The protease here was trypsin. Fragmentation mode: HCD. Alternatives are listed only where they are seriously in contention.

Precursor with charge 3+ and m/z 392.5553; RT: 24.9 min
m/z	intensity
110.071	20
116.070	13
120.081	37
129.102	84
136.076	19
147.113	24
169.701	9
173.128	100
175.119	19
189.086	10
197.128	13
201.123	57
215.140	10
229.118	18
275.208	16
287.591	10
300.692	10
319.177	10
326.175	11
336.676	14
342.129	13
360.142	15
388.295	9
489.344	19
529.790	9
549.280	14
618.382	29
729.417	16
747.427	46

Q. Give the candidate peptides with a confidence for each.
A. VESLEETLKK 99%

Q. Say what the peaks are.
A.
m/z 147.113: y1
m/z 275.208: y2
m/z 388.295: y3
m/z 489.344: y4
m/z 618.382: y5
m/z 747.427: y6
m/z 229.118: b2
m/z 129.102: y1-H2O
m/z 300.692: y5-H2O²⁺
m/z 729.417: y6-H2O
m/z 529.790: y9-H2O²⁺
m/z 201.123: a2
m/z 342.129: int EET-H2O
m/z 360.142: int EET

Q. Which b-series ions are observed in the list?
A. b2.